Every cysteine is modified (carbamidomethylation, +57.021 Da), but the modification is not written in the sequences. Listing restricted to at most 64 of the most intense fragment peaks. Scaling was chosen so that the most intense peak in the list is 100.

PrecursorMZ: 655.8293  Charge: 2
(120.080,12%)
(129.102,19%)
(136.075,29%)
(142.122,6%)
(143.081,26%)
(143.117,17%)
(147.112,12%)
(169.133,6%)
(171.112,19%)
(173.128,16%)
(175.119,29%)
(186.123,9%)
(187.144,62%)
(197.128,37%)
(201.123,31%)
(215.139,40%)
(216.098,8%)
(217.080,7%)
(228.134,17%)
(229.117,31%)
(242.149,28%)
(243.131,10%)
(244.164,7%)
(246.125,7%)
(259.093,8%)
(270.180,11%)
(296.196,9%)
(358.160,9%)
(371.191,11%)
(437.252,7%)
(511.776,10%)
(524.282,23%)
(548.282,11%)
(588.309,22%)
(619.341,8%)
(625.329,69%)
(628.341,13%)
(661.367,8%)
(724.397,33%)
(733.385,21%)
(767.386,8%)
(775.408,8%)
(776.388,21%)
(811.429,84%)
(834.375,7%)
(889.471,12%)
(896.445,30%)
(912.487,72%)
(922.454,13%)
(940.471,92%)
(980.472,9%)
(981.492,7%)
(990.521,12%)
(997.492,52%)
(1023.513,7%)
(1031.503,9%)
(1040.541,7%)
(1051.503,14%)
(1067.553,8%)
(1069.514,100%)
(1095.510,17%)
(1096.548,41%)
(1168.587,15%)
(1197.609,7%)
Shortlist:
* AAVEESVTSYVR	90%
PTMs: none; Theoretical neutral mass: 1309.6514 Da; Intensity explained: 51%; Bond coverage: 9 of 11; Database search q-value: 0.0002; Source protein: F-actin-capping protein subunit alpha (cpa, A0A2B4SF12); Residues: 122-133; Protein's organism: Stylophora pistillata; Observed mass: 1309.644 Da; Order not shown by the fragments: Y10-V11
Fragment assignments:
  175.119 y1
  437.252 y3
  524.282 y4
  625.329 y5
  724.397 y6
  811.429 y7
  940.471 y8
  1069.514 y9
  1168.587 y10
  143.081 b2
  242.149 b3
  371.191 b4
  922.454 y8-H2O
  1051.503 y9-H2O
  143.117 internal-AV-CO
  171.112 internal-AV
  173.128 internal-VT-CO
  201.123 internal-VT
  217.080 internal-ES
  229.117 internal-VE
  259.093 internal-EE
  358.160 internal-VEE
  136.075 immonium Y
Likely also present: LTVTYNTETIR, 2+, precursor 655.85. Ions: b2 215.139, y5 619.341, y6 733.385, y7 896.445, y8 997.492, y10 1197.609

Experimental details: Sample origin: Stylophora pistillata. Sample conditions: material: whole body tissue; treatment: seawater pCO2 ~480 ppm (control); time: 62 days; medium: seawater at 28 C; method: Q Exactive HF, label-free. The peptides come from proteins digested with trypsin. Spectra were acquired by HCD fragmentation.